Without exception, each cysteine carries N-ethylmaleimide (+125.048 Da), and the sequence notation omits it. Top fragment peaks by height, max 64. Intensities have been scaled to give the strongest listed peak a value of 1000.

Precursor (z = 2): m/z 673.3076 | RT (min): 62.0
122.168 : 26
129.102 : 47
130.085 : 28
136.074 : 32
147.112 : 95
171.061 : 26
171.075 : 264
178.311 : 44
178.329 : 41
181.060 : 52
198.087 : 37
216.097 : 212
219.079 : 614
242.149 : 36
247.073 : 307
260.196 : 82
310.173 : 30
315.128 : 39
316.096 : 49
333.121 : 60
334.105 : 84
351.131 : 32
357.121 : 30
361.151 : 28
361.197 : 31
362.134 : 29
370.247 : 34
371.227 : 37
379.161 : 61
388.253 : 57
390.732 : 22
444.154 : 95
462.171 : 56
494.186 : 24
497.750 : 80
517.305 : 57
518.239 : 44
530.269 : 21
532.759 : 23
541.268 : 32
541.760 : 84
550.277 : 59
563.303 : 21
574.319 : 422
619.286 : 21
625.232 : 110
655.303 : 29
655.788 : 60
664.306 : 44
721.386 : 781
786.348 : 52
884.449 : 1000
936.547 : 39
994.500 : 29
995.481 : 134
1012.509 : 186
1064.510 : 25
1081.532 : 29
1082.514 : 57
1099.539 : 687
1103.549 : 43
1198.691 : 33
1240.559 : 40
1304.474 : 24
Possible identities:
* DMSQYFGEQLK [0.99]
Modifications: none
Molecular formula: C59H88N14O20S
Precursor error: -1.0 ppm
Share of listed intensity explained: 84%
Bonds covered: 9 of 10
Peptide ends: one end was not made by the enzyme
Stretches of unproven order: D1-M2
Fragment ions:
y1: 147.112
y2: 260.196
y3: 388.253
y4: 517.305
y5: 574.319
y6: 721.386
y6 2+: 361.197
y7: 884.449
y8: 1012.509
y9: 1099.539
y9 2+: 550.277
b2: 247.073
b3: 334.105
b4: 462.171
b5: 625.232
y1-H2O: 129.102
y1-NH3: 130.085
y3-H2O: 370.247
y3-NH3: 371.227
y8-H2O: 994.500
y8-NH3: 995.481
y8-H2O 2+: 497.750
y9-H2O: 1081.532
y9-NH3: 1082.514
y9-H2O 2+: 541.268
y9-NH3 2+: 541.760
b3-H2O: 316.096
b4-H2O: 444.154
a2: 219.079
precursor-H2O 2+: 664.306
int. SQ-H2O: 198.087
int. SQ: 216.097
int. QL: 242.149
int. GEQ: 315.128
int. SQY-H2O: 361.151
int. SQY: 379.161
imm(Y): 136.074

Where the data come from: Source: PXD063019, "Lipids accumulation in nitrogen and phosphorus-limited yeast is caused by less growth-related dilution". The study's record names Yarrowia lipolytica and Rhodotorula toruloides. The sample: strain: IFO0880; material: cells; method: label-free data-dependent acquisition, Orbitrap Fusion Lumos. Enzyme: trypsin. The data were collected using HCD fragmentation.